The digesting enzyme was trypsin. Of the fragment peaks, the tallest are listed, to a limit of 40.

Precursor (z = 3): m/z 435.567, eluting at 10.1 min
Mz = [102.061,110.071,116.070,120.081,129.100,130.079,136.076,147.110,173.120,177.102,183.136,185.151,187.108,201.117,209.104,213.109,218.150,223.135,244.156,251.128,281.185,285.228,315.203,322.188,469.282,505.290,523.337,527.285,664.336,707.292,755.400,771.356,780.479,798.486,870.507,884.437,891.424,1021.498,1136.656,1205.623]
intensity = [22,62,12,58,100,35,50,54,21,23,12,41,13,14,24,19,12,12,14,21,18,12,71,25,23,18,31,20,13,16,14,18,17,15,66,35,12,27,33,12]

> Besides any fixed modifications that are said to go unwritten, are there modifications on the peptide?
Modifications to report: none.

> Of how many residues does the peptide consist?
12 residues in total.

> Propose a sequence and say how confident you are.
VLAHLDEPDPAK
ID confidence: 99%

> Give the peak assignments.
H immonium	110.071
y1	147.110
y2	218.150
y3	315.203
internal LAH	322.188
y5	527.285
y7	771.356
y8	884.437
y9	1021.498
y11	1205.623

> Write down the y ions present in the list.
y1, y2, y3, y5, y7, y8, y9 and y11.

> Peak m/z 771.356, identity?
m/z 771.356 = y7; the last 7 residues (DEPDPAK), charge 1+.

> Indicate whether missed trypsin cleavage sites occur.
No missed sites.